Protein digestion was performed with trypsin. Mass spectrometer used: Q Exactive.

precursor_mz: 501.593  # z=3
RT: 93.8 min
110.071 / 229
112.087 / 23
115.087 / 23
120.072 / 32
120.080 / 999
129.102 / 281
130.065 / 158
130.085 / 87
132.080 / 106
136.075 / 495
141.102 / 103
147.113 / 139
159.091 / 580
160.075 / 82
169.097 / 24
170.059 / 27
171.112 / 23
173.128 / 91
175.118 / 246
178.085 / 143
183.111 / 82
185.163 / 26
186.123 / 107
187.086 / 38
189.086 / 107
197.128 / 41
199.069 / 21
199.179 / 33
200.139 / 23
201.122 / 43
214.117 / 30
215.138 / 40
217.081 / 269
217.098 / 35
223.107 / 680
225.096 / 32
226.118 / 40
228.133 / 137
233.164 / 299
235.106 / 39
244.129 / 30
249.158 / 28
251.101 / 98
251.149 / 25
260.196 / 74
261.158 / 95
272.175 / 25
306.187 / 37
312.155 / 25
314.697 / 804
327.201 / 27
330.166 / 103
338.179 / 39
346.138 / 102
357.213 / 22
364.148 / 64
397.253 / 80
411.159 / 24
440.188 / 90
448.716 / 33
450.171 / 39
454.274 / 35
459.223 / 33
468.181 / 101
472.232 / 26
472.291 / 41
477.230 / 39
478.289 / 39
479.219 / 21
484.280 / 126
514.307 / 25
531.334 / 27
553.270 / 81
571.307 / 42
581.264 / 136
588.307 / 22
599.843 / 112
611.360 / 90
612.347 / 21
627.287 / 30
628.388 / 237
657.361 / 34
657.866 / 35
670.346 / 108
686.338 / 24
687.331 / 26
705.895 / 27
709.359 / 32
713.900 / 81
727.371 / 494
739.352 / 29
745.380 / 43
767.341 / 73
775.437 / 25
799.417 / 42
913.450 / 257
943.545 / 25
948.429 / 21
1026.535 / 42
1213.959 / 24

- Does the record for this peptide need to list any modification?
  No, none.

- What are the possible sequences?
    LFSELWGGESHLK | secure

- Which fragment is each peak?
  110.071: imm. H; 120.080: imm. F; 129.102: y1-H2O; 130.085: y1-NH3; 147.113: y1; 159.091: imm. W; 233.164: a2; 260.196: y2; 261.158: b2; 312.155: internal SEL-H2O; 330.166: internal SEL; 338.179: internal SHL; 346.138: internal FSE-H2O; 364.148: internal FSE; 397.253: y3; 411.159: internal GESH; 448.716: y8-NH3^2; 459.223: b4-H2O; 477.230: b4; 484.280: y4; 670.346: y6; 686.338: y12-H2O^2; 709.359: y7-H2O; 727.371: y7; 913.450: y8; 1026.535: y9

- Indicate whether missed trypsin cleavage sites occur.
  None.

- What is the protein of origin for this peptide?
  Ethylmalonyl-CoA decarboxylase (MEDL_9186, A0A8S3QHA6), residues 152 to 164.

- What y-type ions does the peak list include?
  y1, y2, y3, y4, y6, y7, y8 and y9.